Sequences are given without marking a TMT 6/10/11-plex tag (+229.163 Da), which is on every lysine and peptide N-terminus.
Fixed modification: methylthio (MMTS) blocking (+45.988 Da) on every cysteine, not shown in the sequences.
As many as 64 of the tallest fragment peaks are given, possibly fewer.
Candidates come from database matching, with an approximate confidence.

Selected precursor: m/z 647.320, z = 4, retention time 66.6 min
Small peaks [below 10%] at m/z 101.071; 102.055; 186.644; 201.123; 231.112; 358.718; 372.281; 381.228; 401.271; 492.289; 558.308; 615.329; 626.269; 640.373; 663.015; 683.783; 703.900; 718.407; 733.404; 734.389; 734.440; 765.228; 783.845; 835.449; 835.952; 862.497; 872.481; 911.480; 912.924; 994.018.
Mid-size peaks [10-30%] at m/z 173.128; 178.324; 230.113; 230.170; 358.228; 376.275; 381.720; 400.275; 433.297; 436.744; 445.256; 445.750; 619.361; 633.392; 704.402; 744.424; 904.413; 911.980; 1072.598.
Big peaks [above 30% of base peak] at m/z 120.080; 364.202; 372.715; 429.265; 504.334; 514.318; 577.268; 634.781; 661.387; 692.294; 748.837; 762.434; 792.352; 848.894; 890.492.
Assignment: GINFTQLSIDN(+0.98)CDRNDAGK
Assignment confidence: highly likely
Not ruled out: none close
Bond coverage: 16 of 18
Taxon: Mus musculus
Measured neutral mass: 2585.251 Da
Interpreted peaks: b3 514.318 | y12++ 792.352 | y10++ 692.294 | y9++ 634.781 | b4 661.387 | y8++ 577.268 | b6 890.492 | immonium F 120.080 | y13++ 848.894 | y11++ 748.837 | b5 762.434 | y3 504.334 | b5-H2O 744.424 | intact tag 230.170 | b2 400.275 | a4 633.392 | y4 619.361 | y2 433.297 | b8-H2O 1072.598 | y6++ 445.256 | y1 376.275 | internal-LS-CO 173.128 | y14-NH3++ 904.413 | y6-NH3++ 436.744 | internal-TQ 230.113 | y14++ 912.924 | immonium Q 101.071 | a6 862.497 | y12-NH3++ 783.845 | y9-NH3++ 626.269 | b6-H2O 872.481 | y10-NH3++ 683.783 | internal-LS 201.123 | a5 734.440 | a2 372.281 | y5 733.404

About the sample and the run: Taxon: Mus musculus. Experimental condition: strain: C57BL/6J; material: quadriceps muscle; extract: TiO2 phosphopeptide enrichment (acetyl-lysine flow-through); sex: female; mixed groups: young, aged, aged + Corylin, pooled reference. Digest: trypsin. Instrument for these spectra: Orbitrap Fusion Lumos.